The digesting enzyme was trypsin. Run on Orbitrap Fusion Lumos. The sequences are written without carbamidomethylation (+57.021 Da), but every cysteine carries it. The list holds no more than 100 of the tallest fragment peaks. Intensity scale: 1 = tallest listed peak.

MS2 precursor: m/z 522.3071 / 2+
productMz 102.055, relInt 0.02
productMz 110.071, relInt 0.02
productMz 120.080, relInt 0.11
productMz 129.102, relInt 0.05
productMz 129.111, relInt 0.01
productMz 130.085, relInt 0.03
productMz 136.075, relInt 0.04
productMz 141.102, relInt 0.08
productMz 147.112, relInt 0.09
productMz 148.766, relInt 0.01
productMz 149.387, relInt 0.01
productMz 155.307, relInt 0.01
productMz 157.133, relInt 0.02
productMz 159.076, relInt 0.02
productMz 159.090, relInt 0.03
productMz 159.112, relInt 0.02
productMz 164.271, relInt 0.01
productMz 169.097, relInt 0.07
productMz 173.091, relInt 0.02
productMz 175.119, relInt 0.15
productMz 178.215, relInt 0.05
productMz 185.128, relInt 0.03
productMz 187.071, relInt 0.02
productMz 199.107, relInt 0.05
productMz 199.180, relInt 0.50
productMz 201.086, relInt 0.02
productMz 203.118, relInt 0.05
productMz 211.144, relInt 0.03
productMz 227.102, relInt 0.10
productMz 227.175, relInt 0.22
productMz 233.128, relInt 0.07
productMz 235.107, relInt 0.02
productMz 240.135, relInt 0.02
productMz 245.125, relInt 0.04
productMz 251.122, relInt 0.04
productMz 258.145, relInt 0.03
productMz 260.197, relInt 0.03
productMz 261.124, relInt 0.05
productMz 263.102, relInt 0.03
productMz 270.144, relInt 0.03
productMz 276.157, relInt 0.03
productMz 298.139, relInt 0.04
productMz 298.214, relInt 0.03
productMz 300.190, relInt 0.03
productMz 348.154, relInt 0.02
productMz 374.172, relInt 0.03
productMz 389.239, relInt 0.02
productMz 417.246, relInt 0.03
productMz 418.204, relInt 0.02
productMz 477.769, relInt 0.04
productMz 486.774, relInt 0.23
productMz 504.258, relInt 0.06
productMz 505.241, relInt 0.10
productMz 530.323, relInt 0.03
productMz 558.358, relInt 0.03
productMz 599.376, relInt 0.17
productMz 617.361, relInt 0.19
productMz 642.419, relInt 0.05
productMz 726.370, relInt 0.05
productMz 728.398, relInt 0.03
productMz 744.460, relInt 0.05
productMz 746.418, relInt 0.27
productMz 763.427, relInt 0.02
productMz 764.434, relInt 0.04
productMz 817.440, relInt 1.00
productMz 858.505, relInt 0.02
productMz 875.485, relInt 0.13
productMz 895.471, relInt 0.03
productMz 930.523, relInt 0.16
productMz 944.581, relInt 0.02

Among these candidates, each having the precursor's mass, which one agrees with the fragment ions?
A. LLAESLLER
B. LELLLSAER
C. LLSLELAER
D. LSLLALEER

A, peptide LLAESLLER.

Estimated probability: 99%
Fragment ions: 102.055 imm. E, 157.133 int LA-CO, 173.091 int AE-CO, 175.119 y1, 185.128 int LA, 199.180 a2, 201.086 int AE, 227.175 b2, 298.214 b3, 417.246 y3, 617.361 y5, 728.398 y6-H2O, 817.440 y7, 930.523 y8